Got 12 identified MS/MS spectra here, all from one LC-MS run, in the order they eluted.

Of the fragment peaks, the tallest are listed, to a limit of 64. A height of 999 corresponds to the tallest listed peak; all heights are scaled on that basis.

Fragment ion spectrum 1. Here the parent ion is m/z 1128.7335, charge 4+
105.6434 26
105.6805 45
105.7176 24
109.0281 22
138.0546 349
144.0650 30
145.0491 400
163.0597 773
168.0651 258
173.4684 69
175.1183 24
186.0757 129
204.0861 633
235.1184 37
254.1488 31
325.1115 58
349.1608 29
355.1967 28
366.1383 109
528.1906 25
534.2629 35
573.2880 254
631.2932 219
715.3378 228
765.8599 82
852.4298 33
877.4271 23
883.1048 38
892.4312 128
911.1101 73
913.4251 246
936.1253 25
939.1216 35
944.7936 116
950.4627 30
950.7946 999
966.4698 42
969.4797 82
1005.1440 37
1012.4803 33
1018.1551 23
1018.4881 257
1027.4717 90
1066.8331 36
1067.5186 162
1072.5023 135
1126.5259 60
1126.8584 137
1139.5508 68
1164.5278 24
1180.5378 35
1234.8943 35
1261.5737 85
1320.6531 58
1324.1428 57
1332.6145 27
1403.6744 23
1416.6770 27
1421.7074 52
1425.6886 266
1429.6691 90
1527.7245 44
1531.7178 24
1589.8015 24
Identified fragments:
138.0546,HexNAc fragment oxonium
144.0650,HexNAc fragment oxonium
168.0651,HexNAc-2H2O oxonium
175.1183,y1
186.0757,HexNAc-H2O oxonium
204.0861,HexNAc oxonium
235.1184,internal PH
254.1488,internal PGV
349.1608,internal PHN
355.1967,internal TPGV
366.1383,HexHexNAc oxonium
528.1906,Hex2HexNAc oxonium
573.2880,y4
631.2932,y10++
715.3378,y12++
765.8599,y13++
883.1048,Y0+++
892.4312,y16++
913.4251,y7
950.7946,Y1+++
1018.4881,Y2+++
1027.4717,y8
1072.5023,Y3+++
1126.5259,Y4+++
1126.8584,Y4+++ iso1
1164.5278,y9
1180.5378,Y5+++
1261.5737,y10
1324.1428,Y0++
1332.6145,y11
1425.6886,Y1++
1429.6691,y12
Ranked matches: {"[+229.1629]-GN[+1864.6342]FTNTPGVTPAPHNPQDHFNR": 0.90}
Bonds covered: 10 of 21; Stretches of unproven order: G1-T6, P7-V9, P16-D18, H19-N21

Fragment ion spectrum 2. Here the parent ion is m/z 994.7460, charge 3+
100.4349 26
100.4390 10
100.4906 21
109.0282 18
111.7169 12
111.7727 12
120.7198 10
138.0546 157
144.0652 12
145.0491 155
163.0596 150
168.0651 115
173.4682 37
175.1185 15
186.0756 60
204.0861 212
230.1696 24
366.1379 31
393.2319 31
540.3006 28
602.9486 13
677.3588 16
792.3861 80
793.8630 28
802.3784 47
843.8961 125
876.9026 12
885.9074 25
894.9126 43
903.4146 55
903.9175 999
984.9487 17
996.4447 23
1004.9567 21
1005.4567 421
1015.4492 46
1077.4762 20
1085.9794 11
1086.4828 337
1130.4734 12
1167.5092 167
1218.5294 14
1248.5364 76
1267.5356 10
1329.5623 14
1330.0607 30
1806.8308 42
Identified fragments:
138.0546,HexNAc fragment oxonium
144.0652,HexNAc fragment oxonium
168.0651,HexNAc-2H2O oxonium
175.1185,y1
186.0756,HexNAc-H2O oxonium
204.0861,HexNAc oxonium
230.1696,cleaved tag
366.1379,HexHexNAc oxonium
393.2319,b1
540.3006,b2
602.9486,Y1+++
677.3588,b3
792.3861,b4
802.3784,Y0++
903.9175,Y1++
1005.4567,Y2++
1086.4828,Y3++
1167.5092,Y4++
1248.5364,Y5++
1806.8308,Y1
Ranked matches: {"[+229.1629]-YFHDYC[+57.0215]N[+1378.4757]VTR": 0.90}
Bonds covered: 5 of 9; Stretches of unproven order: Y5-T9

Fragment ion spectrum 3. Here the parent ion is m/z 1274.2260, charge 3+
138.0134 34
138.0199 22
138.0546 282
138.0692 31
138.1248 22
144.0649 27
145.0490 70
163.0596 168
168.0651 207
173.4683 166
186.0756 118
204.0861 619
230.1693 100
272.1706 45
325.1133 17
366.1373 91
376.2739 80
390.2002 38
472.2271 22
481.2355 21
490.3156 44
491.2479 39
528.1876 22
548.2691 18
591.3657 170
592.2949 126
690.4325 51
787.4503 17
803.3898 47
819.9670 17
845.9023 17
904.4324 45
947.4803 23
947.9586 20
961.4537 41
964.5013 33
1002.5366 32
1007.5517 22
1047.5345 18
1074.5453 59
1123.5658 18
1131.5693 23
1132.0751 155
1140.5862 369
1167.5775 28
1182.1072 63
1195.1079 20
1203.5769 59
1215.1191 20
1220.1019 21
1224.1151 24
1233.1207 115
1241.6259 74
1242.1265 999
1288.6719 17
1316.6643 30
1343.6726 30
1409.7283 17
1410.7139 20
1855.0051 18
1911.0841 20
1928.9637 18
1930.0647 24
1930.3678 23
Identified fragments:
138.0546,HexNAc fragment oxonium
144.0649,HexNAc fragment oxonium
168.0651,HexNAc-2H2O oxonium
186.0756,HexNAc-H2O oxonium
204.0861,HexNAc oxonium
230.1693,cleaved tag
366.1373,HexHexNAc oxonium
376.2739,y1
390.2002,b1
490.3156,y2
491.2479,b2
528.1876,Hex2HexNAc oxonium
591.3657,y3
592.2949,b3
690.4325,y4
787.4503,y5-NH3
803.3898,b5
904.4324,b6
947.4803,y6-NH3
961.4537,b7
964.5013,y6
1074.5453,b8
1140.5862,Y0++
1203.5769,b9
1242.1265,Y1++
1288.6719,a10
1316.6643,b10
1343.6726,Y2++
Ranked matches: {"[+229.1629]-C[+57.0215]TTPNTGIEIC[+57.0215]NVTNK[+229.1629] with an N-glycan of about 1540 Da, composition not settled": 0.90}

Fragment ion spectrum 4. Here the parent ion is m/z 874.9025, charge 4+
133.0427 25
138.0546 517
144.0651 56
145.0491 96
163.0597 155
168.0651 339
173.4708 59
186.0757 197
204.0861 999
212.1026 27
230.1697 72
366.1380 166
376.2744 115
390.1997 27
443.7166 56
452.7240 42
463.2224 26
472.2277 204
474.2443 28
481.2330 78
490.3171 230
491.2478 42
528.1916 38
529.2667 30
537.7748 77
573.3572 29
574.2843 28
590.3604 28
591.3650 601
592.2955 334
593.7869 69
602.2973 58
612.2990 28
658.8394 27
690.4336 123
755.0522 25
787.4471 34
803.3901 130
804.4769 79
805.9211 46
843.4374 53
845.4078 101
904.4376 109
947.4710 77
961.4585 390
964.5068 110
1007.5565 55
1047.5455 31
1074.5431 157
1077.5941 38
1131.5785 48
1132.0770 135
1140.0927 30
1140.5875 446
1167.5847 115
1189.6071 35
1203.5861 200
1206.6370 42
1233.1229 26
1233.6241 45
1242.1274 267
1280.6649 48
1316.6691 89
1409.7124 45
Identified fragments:
133.0427,C(cam) immonium
138.0546,HexNAc fragment oxonium
144.0651,HexNAc fragment oxonium
168.0651,HexNAc-2H2O oxonium
186.0757,HexNAc-H2O oxonium
204.0861,HexNAc oxonium
212.1026,internal PN
230.1697,cleaved tag
366.1380,HexHexNAc oxonium
376.2744,y1
390.1997,b1
474.2443,y6-NH3++
490.3171,y2
491.2478,b2
528.1916,Hex2HexNAc oxonium
573.3572,y3-H2O
574.2843,b3-H2O
591.3650,y3
592.2955,b3
612.2990,internal PNTGIE
690.4336,y4
787.4471,y5-NH3
803.3901,b5
804.4769,y5
904.4376,b6
947.4710,y6-NH3
961.4585,b7
964.5068,y6
1074.5431,b8
1077.5941,y7
1140.5875,Y0++
1189.6071,y8-NH3
1203.5861,b9
1206.6370,y8
1242.1274,Y1++
1316.6691,b10
Ranked matches: {"[+229.1629]-C[+57.0215]TTPNTGIEIC[+57.0215]N[+1216.4229]VTNK[+229.1629]": 0.90}
Bonds covered: 14 of 15; Stretches of unproven order: P4-N5

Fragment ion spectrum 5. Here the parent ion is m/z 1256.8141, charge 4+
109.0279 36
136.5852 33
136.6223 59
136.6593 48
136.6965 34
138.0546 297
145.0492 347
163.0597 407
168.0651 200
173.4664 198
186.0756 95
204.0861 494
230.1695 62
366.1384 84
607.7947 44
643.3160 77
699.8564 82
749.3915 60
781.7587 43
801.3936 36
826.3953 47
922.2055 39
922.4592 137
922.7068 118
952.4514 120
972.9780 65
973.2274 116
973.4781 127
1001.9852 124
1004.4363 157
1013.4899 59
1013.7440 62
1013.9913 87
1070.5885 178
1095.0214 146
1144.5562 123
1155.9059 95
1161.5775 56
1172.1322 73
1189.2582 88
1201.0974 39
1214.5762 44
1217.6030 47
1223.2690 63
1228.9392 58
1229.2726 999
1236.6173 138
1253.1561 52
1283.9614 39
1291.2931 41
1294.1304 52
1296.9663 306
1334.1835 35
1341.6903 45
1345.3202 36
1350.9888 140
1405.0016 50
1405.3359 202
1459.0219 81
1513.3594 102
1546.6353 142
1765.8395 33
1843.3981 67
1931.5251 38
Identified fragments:
138.0546,HexNAc fragment oxonium
168.0651,HexNAc-2H2O oxonium
186.0756,HexNAc-H2O oxonium
204.0861,HexNAc oxonium
230.1695,cleaved tag
366.1384,HexHexNAc oxonium
922.2055,Y1++++
922.4592,Y1++++ iso1
922.7068,Y1++++ iso2
952.4514,y17++
972.9780,Y2++++
973.2274,Y2++++ iso1
973.4781,Y2++++ iso2
1001.9852,y18++
1004.4363,y10
1013.4899,y27+++
1095.0214,y19++
1144.5562,y20++
1161.5775,Y0+++
1201.0974,y21++
1229.2726,Y1+++
1236.6173,y22++
1294.1304,y23++
1296.9663,Y2+++
1350.9888,Y3+++
1405.0016,Y4+++
1405.3359,Y4+++ iso1
1459.0219,Y5+++
1546.6353,y16
1843.3981,Y1++
Ranked matches: {"[+229.1629]-TN[+1540.5285]NTHVDAIVWVK[+229.1629]PGGESDGQC[+57.0215]GMAGAPR at M+1": 0.90}
Bonds covered: 10 of 28; Stretches of unproven order: T1-N2, N3-V6, P14-D19, G20-R29

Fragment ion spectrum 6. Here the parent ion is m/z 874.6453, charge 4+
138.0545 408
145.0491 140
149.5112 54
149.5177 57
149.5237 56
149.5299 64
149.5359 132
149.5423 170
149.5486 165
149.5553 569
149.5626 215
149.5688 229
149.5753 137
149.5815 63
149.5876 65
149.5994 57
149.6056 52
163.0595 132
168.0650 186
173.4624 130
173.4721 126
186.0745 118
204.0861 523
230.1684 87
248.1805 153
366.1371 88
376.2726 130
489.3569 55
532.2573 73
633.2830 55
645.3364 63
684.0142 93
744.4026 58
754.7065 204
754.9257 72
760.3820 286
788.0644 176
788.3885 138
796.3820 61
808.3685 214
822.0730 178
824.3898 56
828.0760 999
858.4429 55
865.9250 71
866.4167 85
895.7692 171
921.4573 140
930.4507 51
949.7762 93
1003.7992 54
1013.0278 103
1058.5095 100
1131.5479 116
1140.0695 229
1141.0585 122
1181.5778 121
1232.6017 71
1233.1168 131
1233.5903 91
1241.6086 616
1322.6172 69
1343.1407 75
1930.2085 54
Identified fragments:
138.0545,HexNAc fragment oxonium
168.0650,HexNAc-2H2O oxonium
186.0745,HexNAc-H2O oxonium
204.0861,HexNAc oxonium
230.1684,cleaved tag
366.1371,HexHexNAc oxonium
532.2573,y4
645.3364,b4
744.4026,b5
760.3820,Y0+++
808.3685,y6
828.0760,Y1+++
858.4429,b6
865.9250,b13-NH3++
866.4167,y14-NH3++
895.7692,Y2+++
921.4573,y7
949.7762,Y3+++
1003.7992,Y4+++
1058.5095,y8
1140.0695,Y0++
1241.6086,Y1++
1322.6172,y10
1343.1407,Y2++
Ranked matches: {"[+229.1629]-TAENVN[+1216.4229]VTYHIFEHYGR": 0.90}
Bonds covered: 8 of 16; Stretches of unproven order: T1-N4, T8-Y9, F12-E13, H14-R17

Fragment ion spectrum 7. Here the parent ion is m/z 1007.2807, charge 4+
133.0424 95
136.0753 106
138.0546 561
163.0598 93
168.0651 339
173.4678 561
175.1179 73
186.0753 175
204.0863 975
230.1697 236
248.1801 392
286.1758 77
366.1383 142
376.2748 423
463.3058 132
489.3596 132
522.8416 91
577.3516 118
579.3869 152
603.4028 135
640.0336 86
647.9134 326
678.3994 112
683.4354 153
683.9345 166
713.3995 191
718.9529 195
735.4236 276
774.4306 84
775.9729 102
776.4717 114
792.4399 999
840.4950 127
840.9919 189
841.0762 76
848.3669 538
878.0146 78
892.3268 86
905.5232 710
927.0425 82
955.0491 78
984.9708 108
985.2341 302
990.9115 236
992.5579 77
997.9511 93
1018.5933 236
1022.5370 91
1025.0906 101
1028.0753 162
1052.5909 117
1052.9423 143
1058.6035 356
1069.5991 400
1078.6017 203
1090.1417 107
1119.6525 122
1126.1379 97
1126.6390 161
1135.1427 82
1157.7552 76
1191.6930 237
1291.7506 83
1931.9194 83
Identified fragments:
138.0546,HexNAc fragment oxonium
168.0651,HexNAc-2H2O oxonium
186.0753,HexNAc-H2O oxonium
204.0863,HexNAc oxonium
230.1697,cleaved tag
286.1758,internal ATI
366.1383,HexHexNAc oxonium
376.2748,y1
463.3058,y2
522.8416,b6++
577.3516,y3
579.3869,b7++
647.9134,b8++
678.3994,y4
683.4354,b9++
683.9345,b9++ iso1
718.9529,b10++
735.4236,y5
774.4306,y6-H2O
775.9729,b11++
776.4717,b11++ iso1
792.4399,y6
840.4950,b12++
840.9919,b12++ iso1
905.5232,y7
990.9115,Y0+++
1018.5933,y8
1025.0906,b16-NH3++
1058.6035,Y1+++
1090.1417,b17++
1119.6525,y9
1157.7552,b7
1291.7506,y11
Ranked matches: {"[+229.1629]-K[+229.1629]LSGVTIHAAN[+1054.3700]ETATILGGTNSK[+229.1629] at M+1": 0.90}
Bonds covered: 16 of 22; Stretches of unproven order: K1-T6, T13-A14

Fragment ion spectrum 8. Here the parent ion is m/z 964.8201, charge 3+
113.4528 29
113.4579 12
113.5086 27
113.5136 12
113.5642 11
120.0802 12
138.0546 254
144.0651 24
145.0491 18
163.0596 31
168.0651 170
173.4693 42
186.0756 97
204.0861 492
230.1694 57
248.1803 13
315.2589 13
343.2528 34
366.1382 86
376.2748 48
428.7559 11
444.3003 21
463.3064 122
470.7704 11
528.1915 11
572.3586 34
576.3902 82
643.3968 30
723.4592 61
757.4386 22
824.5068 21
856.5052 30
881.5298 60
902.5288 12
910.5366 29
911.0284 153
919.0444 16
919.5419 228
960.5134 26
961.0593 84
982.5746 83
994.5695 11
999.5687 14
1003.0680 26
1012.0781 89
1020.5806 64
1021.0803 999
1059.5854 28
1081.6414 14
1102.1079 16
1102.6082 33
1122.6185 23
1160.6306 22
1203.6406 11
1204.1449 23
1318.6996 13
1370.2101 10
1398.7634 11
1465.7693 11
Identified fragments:
120.0802,F immonium
138.0546,HexNAc fragment oxonium
144.0651,HexNAc fragment oxonium
168.0651,HexNAc-2H2O oxonium
186.0756,HexNAc-H2O oxonium
204.0861,HexNAc oxonium
230.1694,cleaved tag
315.2589,a1
343.2528,b1
366.1382,HexHexNAc oxonium
376.2748,y1
444.3003,b2
463.3064,y2
528.1915,Hex2HexNAc oxonium
572.3586,b3
576.3902,y3
643.3968,b4
723.4592,y4
757.4386,b5
824.5068,y5
856.5052,b6
881.5298,y6
919.5419,Y0++
982.5746,y7
1021.0803,Y1++
1081.6414,y8
1122.6185,Y2++
1203.6406,Y3++
1204.1449,Y3++ iso1
Ranked matches: {"[+229.1629]-ITQAN[+1054.3700]VTGTFISK[+229.1629]": 0.90}
Bonds covered: 12 of 12; Stretches of unproven order: none

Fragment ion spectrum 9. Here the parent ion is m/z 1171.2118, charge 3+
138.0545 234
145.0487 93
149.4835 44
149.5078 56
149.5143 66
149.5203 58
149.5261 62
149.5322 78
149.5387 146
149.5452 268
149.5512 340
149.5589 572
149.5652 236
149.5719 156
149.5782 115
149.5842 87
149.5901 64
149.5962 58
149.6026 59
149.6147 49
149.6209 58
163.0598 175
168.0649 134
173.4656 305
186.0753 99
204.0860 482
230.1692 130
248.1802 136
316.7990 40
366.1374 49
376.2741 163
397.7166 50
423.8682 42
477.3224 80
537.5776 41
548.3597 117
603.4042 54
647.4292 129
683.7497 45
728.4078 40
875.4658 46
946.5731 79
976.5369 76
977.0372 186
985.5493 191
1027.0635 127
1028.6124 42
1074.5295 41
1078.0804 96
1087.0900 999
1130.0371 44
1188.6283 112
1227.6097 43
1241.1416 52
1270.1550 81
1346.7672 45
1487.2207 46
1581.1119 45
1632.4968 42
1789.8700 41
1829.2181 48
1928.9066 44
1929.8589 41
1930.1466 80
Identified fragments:
138.0545,HexNAc fragment oxonium
168.0649,HexNAc-2H2O oxonium
186.0753,HexNAc-H2O oxonium
204.0860,HexNAc oxonium
230.1692,cleaved tag
366.1374,HexHexNAc oxonium
376.2741,y1
477.3224,y2
548.3597,y3
647.4292,y4
946.5731,y7
985.5493,Y0++
1087.0900,Y1++
1188.6283,Y2++
Ranked matches: {"[+229.1629]-GVFN[+1540.5285]FTEGEIVATK[+229.1629] at M+1": 0.90}
Bonds covered: 5 of 13; Stretches of unproven order: G1-E7, G8-I10

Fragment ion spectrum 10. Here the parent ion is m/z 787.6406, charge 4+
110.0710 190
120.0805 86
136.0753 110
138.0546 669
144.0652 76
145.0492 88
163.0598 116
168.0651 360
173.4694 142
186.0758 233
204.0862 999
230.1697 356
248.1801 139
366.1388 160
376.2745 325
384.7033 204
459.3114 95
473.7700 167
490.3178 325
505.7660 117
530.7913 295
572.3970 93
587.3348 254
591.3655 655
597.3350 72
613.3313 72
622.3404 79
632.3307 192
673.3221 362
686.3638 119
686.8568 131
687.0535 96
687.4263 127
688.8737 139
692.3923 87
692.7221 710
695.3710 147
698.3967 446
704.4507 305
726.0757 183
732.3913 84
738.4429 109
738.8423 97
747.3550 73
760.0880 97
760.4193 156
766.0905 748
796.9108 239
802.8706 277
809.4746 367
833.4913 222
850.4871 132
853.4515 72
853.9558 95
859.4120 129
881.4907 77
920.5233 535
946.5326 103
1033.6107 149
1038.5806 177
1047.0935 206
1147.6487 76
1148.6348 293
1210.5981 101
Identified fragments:
110.0710,H immonium
120.0805,F immonium
138.0546,HexNAc fragment oxonium
144.0652,HexNAc fragment oxonium
168.0651,HexNAc-2H2O oxonium
186.0758,HexNAc-H2O oxonium
204.0862,HexNAc oxonium
230.1697,cleaved tag
366.1388,HexHexNAc oxonium
376.2745,y1
473.7700,b6++
490.3178,b2
530.7913,b7++
587.3348,b8++
591.3655,b3
622.3404,b9-NH3++
686.3638,b10-H2O++
686.8568,b10-NH3++
687.4263,y4-NH3
695.3710,b10++
698.3967,Y0+++
704.4507,y4
738.4429,b4
766.0905,Y1+++
809.4746,b5
833.4913,y5
920.5233,y6
946.5326,b6
1033.6107,y7
1047.0935,Y0++
1147.6487,y8
1148.6348,Y1++
Ranked matches: {"[+229.1629]-LFTFAHN[+1054.3700]LSEITNK[+229.1629]": 0.90}
Bonds covered: 10 of 13; Stretches of unproven order: L1-F2, I11-N13

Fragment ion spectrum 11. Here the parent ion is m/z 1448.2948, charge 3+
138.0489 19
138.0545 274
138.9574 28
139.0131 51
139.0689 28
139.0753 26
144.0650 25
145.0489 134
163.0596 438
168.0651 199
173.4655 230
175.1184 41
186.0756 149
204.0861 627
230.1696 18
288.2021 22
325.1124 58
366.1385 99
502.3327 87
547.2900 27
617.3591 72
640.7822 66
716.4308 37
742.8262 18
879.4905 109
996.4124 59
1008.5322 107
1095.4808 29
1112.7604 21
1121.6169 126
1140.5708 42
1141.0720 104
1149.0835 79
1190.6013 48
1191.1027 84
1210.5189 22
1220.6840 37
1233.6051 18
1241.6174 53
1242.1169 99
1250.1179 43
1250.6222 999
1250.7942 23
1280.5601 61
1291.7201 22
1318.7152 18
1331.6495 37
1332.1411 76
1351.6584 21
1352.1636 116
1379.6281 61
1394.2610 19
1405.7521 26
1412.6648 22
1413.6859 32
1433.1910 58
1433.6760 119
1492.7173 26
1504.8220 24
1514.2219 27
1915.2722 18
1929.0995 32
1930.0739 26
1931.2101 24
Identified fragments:
138.0545,HexNAc fragment oxonium
144.0650,HexNAc fragment oxonium
168.0651,HexNAc-2H2O oxonium
175.1184,y1
186.0756,HexNAc-H2O oxonium
204.0861,HexNAc oxonium
230.1696,cleaved tag
288.2021,y2
366.1385,HexHexNAc oxonium
502.3327,y4
617.3591,y5
716.4308,y6
879.4905,y7
1008.5322,y8
1121.6169,y9
1149.0835,Y0++
1220.6840,y10
1250.6222,Y1++
1291.7201,y11
1352.1636,Y2++
1405.7521,y12
1433.1910,Y3++
1504.8220,y13
1514.2219,Y4++
Ranked matches: {"[+229.1629]-NC[+57.0215]SSDVNAVIEYVDTILR carrying about 2044 Da of N-glycan of unsettled composition, taking the precursor as the M+2 isotope peak": 0.90}

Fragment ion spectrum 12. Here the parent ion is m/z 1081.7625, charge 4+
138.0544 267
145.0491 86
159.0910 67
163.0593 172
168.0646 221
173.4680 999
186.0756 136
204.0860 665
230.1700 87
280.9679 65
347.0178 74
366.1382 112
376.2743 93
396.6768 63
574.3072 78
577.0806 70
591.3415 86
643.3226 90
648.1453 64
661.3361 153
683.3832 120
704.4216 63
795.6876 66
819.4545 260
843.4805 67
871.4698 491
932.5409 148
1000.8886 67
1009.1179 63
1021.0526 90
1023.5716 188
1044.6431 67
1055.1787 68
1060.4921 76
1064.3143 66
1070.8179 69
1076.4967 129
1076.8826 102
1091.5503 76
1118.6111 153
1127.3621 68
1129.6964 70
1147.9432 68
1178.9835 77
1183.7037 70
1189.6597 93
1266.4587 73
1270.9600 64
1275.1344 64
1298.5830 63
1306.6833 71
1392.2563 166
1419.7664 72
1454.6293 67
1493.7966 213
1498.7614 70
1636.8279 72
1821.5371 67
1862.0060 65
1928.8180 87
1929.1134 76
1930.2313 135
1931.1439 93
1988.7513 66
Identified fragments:
138.0544,HexNAc fragment oxonium
159.0910,W immonium
168.0646,HexNAc-2H2O oxonium
186.0756,HexNAc-H2O oxonium
204.0860,HexNAc oxonium
230.1700,cleaved tag
366.1382,HexHexNAc oxonium
574.3072,b3
591.3415,y5
643.3226,b4-H2O
661.3361,b4
704.4216,y6
819.4545,y7
843.4805,a6
871.4698,b6
932.5409,y8
1118.6111,y9
1189.6597,y10
1392.2563,Y0++
1493.7966,Y1++
Ranked matches: {"[+229.1629]-NTESPLPGIN[+1540.5285]LTQAWLDLTTITR": 0.90}
Bonds covered: 9 of 22; Stretches of unproven order: N1-E3, P5-L6, P7-Q13, T19-R23

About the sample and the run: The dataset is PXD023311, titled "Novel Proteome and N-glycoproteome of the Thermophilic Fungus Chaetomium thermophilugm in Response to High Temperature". Organism: Thermochaetoides thermophila. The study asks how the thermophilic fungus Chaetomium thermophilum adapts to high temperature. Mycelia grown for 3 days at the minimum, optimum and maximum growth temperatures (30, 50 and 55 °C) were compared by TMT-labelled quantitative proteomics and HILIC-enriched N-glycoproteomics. Sample details: strain: CGMCC 3.17990; material: mycelium; medium: CCM medium; time: 3 days growth; temperature: 30, 50 and 55 °C mixed in one TMT set; fraction: 4. The proteins underwent trypsin digestion. The mass spectrometer used was Q Exactive Plus, with HCD as the fragmentation method.